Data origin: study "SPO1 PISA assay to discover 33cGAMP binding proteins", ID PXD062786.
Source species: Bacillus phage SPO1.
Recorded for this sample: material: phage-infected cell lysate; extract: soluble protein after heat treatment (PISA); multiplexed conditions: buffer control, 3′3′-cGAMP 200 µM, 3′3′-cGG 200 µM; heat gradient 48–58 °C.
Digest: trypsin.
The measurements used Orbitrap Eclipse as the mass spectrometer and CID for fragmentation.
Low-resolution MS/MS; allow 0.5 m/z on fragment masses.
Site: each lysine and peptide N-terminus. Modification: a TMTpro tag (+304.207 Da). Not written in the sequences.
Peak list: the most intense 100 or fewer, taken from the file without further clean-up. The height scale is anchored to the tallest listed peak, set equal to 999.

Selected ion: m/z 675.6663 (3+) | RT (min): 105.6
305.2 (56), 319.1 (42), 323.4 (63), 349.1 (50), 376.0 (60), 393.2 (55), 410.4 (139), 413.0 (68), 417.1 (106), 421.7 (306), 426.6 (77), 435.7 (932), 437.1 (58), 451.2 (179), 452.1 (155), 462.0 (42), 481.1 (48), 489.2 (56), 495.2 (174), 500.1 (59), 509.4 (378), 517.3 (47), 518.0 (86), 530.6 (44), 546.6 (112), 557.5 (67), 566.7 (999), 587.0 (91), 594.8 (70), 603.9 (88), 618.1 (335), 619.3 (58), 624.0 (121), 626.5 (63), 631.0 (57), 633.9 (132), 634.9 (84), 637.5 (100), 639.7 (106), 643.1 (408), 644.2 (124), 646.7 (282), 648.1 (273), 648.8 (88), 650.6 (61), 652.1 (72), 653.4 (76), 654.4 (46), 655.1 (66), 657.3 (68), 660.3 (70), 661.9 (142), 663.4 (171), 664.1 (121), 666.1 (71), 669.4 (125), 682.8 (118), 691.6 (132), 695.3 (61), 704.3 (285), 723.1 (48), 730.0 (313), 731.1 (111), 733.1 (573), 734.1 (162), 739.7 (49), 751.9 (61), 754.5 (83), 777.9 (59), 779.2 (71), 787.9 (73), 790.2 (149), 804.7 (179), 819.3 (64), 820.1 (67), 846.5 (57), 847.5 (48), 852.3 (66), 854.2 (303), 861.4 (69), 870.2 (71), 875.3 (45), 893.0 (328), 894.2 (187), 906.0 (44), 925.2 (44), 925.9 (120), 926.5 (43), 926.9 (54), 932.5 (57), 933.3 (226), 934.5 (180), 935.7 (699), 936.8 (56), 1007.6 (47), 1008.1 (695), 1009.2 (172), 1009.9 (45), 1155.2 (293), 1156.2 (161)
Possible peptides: {"AIEDHFDYSPELER": "very strong"}
Modified residues: only the fixed ones | Precursor mass error: -2.0 ppm | Bonds covered: 11 of 13 | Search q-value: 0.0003 | Stretches of unproven order: P10-E11, L12-E13
Assigned peaks: 566.7: b7++, 435.7: b5++, 1008.1: y8, 733.1: b4, 643.1: y5, 509.4: b6++, 618.1: b3, 893.0: y7, 730.0: y6, 1155.2: y9, 704.3: y11++, 646.7: y10++, 648.1: b8++, 894.2: y7 isotope, 804.7: b11++, 1009.2: y8 isotope, 734.1: b4 isotope, 1156.2: y9 isotope, 691.6: b9++, 669.4: parent-H2O+++, 644.2: y5 isotope, 925.9: b13++, 731.1: y6 isotope, 637.5: y10-H2O++, 870.2: b5, 376.0: b1, 619.3: b3 isotope, 489.2: b2